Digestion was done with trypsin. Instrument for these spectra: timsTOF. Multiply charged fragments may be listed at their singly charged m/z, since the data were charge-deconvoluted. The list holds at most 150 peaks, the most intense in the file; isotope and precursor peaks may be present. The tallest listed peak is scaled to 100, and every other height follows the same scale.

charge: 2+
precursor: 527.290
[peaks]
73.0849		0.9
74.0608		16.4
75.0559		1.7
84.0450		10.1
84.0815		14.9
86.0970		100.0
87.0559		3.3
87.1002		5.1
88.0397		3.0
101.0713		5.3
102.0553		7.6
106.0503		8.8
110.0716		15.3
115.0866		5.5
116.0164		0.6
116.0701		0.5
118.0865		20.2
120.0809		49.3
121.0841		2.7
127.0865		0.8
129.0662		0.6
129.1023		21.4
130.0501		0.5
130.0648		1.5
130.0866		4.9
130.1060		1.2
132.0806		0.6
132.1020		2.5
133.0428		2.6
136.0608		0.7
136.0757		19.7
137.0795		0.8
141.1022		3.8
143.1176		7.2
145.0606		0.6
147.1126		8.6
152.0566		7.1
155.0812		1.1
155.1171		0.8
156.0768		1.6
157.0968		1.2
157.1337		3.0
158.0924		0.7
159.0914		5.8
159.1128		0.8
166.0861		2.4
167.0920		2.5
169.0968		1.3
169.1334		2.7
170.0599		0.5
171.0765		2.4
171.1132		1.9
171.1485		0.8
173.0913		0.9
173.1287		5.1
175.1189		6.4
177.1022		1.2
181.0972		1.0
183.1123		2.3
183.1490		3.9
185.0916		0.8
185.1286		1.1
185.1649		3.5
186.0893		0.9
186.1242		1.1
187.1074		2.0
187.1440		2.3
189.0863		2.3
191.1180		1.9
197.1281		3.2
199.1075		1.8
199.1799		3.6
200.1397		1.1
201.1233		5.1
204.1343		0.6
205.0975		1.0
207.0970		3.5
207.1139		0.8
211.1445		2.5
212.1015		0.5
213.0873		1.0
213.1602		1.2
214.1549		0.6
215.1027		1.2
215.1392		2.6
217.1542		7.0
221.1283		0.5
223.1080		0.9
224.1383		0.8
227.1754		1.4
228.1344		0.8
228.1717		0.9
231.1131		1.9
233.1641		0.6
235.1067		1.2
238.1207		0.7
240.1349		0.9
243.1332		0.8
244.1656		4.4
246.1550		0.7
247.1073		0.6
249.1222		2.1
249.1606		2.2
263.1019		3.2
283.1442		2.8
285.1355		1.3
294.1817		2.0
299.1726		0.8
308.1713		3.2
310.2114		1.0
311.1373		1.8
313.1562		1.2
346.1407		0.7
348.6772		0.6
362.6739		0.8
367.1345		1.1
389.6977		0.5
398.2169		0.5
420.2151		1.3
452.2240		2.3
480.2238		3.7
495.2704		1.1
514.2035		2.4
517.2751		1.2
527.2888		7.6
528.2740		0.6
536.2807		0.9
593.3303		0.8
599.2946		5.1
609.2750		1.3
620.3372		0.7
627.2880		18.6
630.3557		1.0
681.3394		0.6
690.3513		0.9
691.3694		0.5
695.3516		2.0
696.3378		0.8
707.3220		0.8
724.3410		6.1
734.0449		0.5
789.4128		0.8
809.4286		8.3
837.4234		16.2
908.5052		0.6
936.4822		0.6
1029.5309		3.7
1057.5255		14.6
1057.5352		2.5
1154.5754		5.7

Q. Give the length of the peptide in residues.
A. It has 9 residues.

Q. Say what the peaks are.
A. 118.0865 y1 +V | 217.1542 y2 +V | 228.1344 b2 +LN | 480.2238 b4 +DH | 627.2880 b5 +F | 724.3410 b6 +P | 362.6739 b6 2+ | 837.4234 b7 +L | 609.2750 b5-H2O | 707.3220 b6-NH3 | 200.1397 a2 | 452.2240 a4 | 599.2946 a5 | 809.4286 a7 | 527.2888 prec 2+ | 183.1490 internal-PL-CO | 185.1649 internal-LV-CO | 211.1445 internal-PL | 213.1602 internal-LV | 285.1355 internal-HF | 310.2114 internal-PLV | 367.1345 internal-NDH | 495.2704 internal-HFPL | 514.2035 internal-NDHF | 86.0970 imm. L/I | 87.0559 imm. N | 88.0397 imm. D | 110.0716 imm. H | 120.0809 imm. F | 87.1002 imm. L/I iso1 | 121.0841 imm. F iso1

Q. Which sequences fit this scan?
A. LNDHFPLVV, probability 0.95

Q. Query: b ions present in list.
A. b2, b4, b5, b6 and b7.

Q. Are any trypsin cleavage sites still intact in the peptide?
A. It has none.

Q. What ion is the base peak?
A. Peak m/z 86.0970 -> imm. L/I: the immonium ion of leucine or isoleucine.